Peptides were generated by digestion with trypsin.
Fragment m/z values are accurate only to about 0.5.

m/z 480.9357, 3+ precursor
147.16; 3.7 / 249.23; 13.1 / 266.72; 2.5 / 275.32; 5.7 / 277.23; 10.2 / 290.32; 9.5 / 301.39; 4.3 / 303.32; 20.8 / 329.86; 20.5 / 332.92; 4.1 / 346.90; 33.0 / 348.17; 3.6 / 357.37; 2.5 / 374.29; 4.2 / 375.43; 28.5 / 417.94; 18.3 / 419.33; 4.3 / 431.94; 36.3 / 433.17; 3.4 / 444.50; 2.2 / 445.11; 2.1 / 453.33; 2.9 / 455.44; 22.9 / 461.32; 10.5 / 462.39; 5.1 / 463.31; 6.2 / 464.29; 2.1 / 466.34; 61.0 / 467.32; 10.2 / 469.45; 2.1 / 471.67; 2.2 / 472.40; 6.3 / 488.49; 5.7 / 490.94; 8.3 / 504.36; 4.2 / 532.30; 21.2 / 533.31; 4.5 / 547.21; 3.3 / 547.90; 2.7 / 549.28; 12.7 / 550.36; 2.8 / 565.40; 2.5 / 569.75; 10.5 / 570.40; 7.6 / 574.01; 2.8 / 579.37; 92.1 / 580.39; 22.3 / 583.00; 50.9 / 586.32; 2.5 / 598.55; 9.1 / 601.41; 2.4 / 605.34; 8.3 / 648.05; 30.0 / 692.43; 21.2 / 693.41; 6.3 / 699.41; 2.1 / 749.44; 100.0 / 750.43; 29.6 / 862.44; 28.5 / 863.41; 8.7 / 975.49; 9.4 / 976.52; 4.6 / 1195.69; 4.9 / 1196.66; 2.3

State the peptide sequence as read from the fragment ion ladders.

Precursor m/z 480.9357 at 3+ works out to 1439.785 Da neutral mass.

y ions, from the C-terminus, starting at water plus a proton (19.018):
y1 147.16: +128.14 = K/Q
y(n) 303.32: +156.16 = perhaps R, or G + V (order unknown)
y(n) 466.34: +163.02 = Y
y(n) 579.37: +113.03 = L/I
From the end of the y ladder to the whole peptide (MH+): 861.42 = a gap of unknown composition

Start at 1.007 (a proton) and follow the b series from the N-terminus:
b2 277.23: +276.22 = perhaps E + F, or E + M(+15.99), or L/I + Y (order unknown)
b3 348.17: +70.94 = A
b4 461.32: +113.15 = L/I
b5 532.30: +70.98 = A
b(n) 862.44: +330.14 = a gap of unknown composition
b(n) 975.49: +113.05 = L/I
b(n) 1195.69: +220.20 = perhaps G + Y (order unknown)
Gap from the last b ion to MH+ - H2O: 227.09 = perhaps A + R, or K/Q + V, or L/I + N (order unknown)

Between the cleavages of b 1195.69 and y 303.32, by the precursor mass: 57.21 = G
Between the cleavages of b 1195.69 and y 147.16, by the precursor mass: 98.95 = V

From these steps alone: <gap 276.22>ALA<gap 330.14>LYGV(K/Q). Read L as L or I.

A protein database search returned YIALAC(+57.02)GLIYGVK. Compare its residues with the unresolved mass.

YI accounts for the 276.22 gap (calc. 276.147).
C(+57.02)GL accounts for the 330.14 gap (calc. 330.136).
The whole peptide comes to 1439.785 Da, against 1439.785 measured.

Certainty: firm, 99%
Fragment annotation:
  147.16 y1
  249.23 a2
  277.23 b2
  290.32 y5++
  303.32 y3
  346.90 y6++ or b6++
  348.17 b3
  375.43 y7++ or b7++
  431.94 b8++
  455.44 y8++
  461.32 b4
  466.34 y4
  467.32 y4 iso1
  488.49 b9++
  490.94 y9++
  504.36 a5
  532.30 b5
  533.31 b5 iso1
  569.75 b10++
  579.37 y5
  580.39 y5 iso1
  583.00 y11++
  598.55 b11++
  648.05 b12++
  692.43 y6 or b6
  749.44 y7 or b7
  862.44 b8
  863.41 b8 iso1
  975.49 b9
  976.52 b9 iso1
  1195.69 b11
  1196.66 b11 iso1